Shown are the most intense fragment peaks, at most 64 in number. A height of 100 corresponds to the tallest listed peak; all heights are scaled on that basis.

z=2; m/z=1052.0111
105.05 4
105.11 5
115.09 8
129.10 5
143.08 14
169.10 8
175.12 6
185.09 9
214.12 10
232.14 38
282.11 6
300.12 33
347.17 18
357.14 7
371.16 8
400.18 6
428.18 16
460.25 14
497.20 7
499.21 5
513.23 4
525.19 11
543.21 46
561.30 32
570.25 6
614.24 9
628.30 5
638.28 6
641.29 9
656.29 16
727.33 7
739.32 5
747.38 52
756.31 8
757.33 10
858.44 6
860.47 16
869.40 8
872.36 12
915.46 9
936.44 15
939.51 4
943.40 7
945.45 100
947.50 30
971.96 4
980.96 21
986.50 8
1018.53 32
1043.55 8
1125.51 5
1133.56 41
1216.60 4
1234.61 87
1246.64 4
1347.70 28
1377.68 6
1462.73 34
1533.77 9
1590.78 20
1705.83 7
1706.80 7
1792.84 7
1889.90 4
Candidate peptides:
- AAAPSDGADITDASIWTLDGR (99%)
Theoretical neutral mass: 2101.9916 Da
Precursor mass error: +7.6 ppm
Bond coverage: 18 of 20
Protein: Hemolysin-type calcium-binding repeat protein (DVU_1012, Q72DB7)
Species: Nitratidesulfovibrio vulgaris
Order not fixed by the main ion series: S5-D6
Annotation: a2 = 115.09, b2 = 143.08, AP internal = 169.10, y1 = 175.12, PS internal = 185.09, b3 = 214.12, y2 = 232.14, PSD-H2O internal = 282.11, PSD internal = 300.12, y3 = 347.17, PSDG internal = 357.14, APSD internal = 371.16, PSDGA internal = 428.18, y4 = 460.25, b6 = 513.23, PSDGAD internal = 543.21, y5 = 561.30, b7 = 570.25, b8 = 641.29, y6 = 747.38, b9 = 756.31, y7 = 860.47, b10 = 869.40, y18-H2O^2 = 936.44, y18^2 = 945.45, y8 = 947.50, y19-H2O^2 = 971.96, y19^2 = 980.96, y9 = 1018.53, y10 = 1133.56, y11-H2O = 1216.60, y11 = 1234.61, y12 = 1347.70, y13 = 1462.73, y15 = 1590.78, y17 = 1792.84, y18 = 1889.90

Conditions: The study covers Nitratidesulfovibrio vulgaris str. Hildenborough and Methanococcus maripaludis S2. Conditions of this sample: material: whole cells; medium: CCMA medium, anaerobic, 37 °C; time: stationary phase. Digestion: trypsin. Peptides were fragmented with HCD and the spectra were recorded on Orbitrap Exploris 480.